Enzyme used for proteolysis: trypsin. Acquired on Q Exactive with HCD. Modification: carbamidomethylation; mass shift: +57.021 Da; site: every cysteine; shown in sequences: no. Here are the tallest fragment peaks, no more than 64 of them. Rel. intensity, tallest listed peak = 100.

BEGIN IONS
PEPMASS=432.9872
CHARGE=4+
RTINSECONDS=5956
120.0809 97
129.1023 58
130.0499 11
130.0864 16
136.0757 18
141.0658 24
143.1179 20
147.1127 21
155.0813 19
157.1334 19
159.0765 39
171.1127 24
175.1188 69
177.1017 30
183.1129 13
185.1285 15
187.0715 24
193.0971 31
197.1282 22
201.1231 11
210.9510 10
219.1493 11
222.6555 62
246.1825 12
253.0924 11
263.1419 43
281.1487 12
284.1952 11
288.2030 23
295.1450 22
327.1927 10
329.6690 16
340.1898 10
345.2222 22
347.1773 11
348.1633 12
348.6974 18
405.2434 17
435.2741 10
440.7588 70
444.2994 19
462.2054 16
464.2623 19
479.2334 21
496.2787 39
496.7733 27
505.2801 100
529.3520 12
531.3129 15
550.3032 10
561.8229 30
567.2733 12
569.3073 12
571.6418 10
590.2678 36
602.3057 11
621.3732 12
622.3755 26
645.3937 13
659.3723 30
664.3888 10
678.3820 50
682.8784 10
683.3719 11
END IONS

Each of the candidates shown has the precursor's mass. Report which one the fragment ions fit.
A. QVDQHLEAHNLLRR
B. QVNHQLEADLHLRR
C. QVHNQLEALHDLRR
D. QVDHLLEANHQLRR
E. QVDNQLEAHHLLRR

C, peptide QVHNQLEALHDLRR. Ion matches (b and y): 3 for A, 8 for B, 10 for C, 3 for D and 3 for E.

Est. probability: 99%
Peaks accounted for: internal AL-CO = 157.13 | y1 = 175.12 | internal AL = 185.13 | y3++ = 222.66 | internal HD = 253.09 | b5-H2O++ = 295.15 | y5-NH3++ = 340.19 | b3-H2O = 347.18 | b3-NH3 = 348.16 | y5++ = 348.70 | y6++ = 405.24 | y7++ = 440.76 | y3 = 444.30 | b4-NH3 = 462.21 | b4 = 479.23 | y8-H2O++ = 496.28 | y8-NH3++ = 496.77 | y8++ = 505.28 | y9++ = 561.82 | b5-NH3 = 590.27 | y5-H2O = 678.38 | y11++ = 682.88